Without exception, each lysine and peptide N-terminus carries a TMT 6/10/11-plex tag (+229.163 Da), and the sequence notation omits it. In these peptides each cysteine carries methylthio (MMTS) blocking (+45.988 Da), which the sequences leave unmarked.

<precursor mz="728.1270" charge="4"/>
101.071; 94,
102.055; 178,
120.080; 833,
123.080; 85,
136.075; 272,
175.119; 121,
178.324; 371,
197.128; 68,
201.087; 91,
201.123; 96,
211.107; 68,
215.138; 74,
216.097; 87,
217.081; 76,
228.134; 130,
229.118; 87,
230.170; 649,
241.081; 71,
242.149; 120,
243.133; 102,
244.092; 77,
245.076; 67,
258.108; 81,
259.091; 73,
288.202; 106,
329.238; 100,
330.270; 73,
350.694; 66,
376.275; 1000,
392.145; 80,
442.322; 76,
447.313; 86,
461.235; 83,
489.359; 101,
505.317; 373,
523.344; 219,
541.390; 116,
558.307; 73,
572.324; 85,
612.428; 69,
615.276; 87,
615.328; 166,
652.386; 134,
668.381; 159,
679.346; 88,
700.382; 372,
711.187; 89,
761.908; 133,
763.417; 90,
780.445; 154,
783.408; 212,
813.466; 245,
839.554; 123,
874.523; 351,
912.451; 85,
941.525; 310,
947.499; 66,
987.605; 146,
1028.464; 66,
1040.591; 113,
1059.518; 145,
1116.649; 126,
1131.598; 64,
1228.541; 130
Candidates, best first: {"VLVADFLEQNYDTIFEDYEK": 0.99}
Elemental formula: C129[13C]8H203N25[15N]2O42; Error: +0.0 ppm; Matched intensity: 49%; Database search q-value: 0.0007; From protein: Calcium-binding protein 39-like (Cab39l, Q9DB16); Precursor neutral mass: 2908.479 Da
What each peak is: y1 at 376.275, y2 at 505.317, y3 at 668.381, y4 at 783.408, y5 at 912.451, y6 at 1059.518, b1 at 329.238, b2 at 442.322, b3 at 541.390, b4 at 612.428, b6 at 874.523, b7 at 987.605, b8 at 1116.649, int FED at 392.145, Imm-Q at 101.071, Imm-E at 102.055, Imm-F at 120.080, Imm-Y at 136.075, tag ion at 230.170

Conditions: The sample originates from Mus musculus. Conditions of this sample: strain: C57BL/6J; material: quadriceps muscle; extract: TiO2 phosphopeptide enrichment (acetyl-lysine flow-through); sex: female; mixed groups: young, aged, aged + Corylin, pooled reference. Digested with trypsin. Instrument: Orbitrap Fusion Lumos.